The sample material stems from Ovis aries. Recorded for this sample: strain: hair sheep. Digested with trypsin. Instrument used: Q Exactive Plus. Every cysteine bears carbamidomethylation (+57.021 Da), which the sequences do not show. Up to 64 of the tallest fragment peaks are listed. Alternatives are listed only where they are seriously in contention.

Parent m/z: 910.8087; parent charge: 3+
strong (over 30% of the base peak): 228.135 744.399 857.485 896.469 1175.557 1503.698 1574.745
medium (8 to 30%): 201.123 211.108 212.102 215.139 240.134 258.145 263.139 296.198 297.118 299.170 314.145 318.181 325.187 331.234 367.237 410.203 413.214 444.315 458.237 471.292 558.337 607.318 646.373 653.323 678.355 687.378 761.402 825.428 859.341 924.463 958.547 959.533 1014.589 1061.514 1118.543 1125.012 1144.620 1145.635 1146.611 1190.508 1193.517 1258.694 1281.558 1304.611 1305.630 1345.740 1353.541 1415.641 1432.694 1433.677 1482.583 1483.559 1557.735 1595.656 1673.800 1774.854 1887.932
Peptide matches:
- VQGQLFGILTVAAQEGGHYDGVETIK: high, 99%
Mods: none | Elemental formula: C122H192N32O39 | Precursor mass error: +0.7 ppm | Intensity explained: 35% | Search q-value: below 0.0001 | Observed mass: 2729.404 Da | Stretches of unproven order: V1-Q2, G3-Q4, L5-I8, A13-Q14, G21-K26
Fragment ions: 1574.745: y15; 228.135: b2; 1175.557: y11; 1503.698: y14; 1304.611: y12; 646.373: y6; 924.463: y8; 1415.641: y13-17; 1774.854: y17; 1673.800: y16; 211.108: b2-17; 314.145: int QGQ; 1887.932: y18; 1118.543: y10; 318.181: int LFG; 299.170: int GQL; 413.214: b4; 1557.735: y15-17; 1061.514: y9; 761.402: y7